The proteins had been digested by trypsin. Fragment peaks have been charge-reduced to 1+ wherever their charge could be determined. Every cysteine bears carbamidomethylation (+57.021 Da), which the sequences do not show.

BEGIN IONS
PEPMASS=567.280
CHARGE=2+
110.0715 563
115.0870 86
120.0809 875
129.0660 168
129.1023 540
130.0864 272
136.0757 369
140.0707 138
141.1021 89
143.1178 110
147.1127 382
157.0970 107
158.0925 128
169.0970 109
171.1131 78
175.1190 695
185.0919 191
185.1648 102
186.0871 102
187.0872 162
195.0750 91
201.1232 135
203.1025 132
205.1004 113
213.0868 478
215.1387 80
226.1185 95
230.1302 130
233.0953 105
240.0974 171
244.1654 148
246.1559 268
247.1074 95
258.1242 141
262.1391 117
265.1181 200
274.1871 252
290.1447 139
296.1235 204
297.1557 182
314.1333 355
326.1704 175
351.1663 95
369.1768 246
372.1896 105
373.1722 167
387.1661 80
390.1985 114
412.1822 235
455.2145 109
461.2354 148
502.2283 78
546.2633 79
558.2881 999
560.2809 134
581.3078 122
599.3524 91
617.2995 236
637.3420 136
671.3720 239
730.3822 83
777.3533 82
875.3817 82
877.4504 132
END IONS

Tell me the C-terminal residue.
Residue: lysine (K).

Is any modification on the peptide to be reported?
No modification to report.

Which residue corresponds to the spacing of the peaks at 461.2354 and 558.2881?
The gap comes to 97.0527. The residue that fits is proline (P), residue mass 97.0528.

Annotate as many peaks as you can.
y1 +K: 147.1127
y2 +D: 262.1391
y3 +Q: 390.1985
y4 +A: 461.2354
y5 +P: 558.2881
y6 +L: 671.3720
y1-H2O: 129.1023
y1-NH3: 130.0864
y3-H2O: 372.1896
y3-NH3: 373.1722
b2-H2O: 213.0868
b3-H2O: 314.1333
a2: 203.1025
int(PAQ): 297.1557
int(PAQD): 412.1822

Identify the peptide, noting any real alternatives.
- ETTMLPAQDK (prob. 99%)

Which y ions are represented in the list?
y1, y2, y3, y4, y5 and y6.

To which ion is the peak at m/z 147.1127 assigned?
The annotation at m/z 147.1127 is y1, which stands for the last residue (K), charge 1+.

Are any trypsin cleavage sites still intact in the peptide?
No, none.